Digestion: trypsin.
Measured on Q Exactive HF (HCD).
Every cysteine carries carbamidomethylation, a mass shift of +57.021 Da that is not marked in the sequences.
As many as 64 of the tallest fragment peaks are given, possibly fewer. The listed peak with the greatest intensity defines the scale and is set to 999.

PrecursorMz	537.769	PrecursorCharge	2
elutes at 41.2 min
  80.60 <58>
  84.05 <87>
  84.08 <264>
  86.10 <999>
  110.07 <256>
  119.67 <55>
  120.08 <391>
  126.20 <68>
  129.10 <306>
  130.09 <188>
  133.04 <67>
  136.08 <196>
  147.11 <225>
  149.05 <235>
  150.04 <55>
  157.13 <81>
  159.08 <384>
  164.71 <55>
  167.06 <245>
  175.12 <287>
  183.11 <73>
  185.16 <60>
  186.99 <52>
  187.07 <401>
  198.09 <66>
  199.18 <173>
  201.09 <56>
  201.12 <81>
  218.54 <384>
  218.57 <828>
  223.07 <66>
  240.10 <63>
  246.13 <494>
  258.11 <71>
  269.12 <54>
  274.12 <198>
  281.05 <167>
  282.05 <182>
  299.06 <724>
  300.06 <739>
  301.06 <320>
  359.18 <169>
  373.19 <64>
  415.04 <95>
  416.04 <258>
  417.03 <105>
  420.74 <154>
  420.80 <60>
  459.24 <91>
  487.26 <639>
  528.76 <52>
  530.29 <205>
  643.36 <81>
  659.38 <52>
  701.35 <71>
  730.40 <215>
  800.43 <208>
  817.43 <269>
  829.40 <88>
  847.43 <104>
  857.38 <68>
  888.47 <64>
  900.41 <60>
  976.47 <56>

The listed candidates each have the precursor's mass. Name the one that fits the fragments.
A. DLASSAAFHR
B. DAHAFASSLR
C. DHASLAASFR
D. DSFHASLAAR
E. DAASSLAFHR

Answer: E (DAASSLAFHR).

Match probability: 99%
Explained peaks:
175.12 → y1
459.24 → y3
530.29 → y4
643.36 → y5
730.40 → y6
817.43 → y7
888.47 → y8
187.07 → b2
258.11 → b3
900.41 → b9
240.10 → b3-H2O
159.08 → a2
528.76 → parent-H2O++
86.10 → imm. L/I
110.07 → imm. H
120.08 → imm. F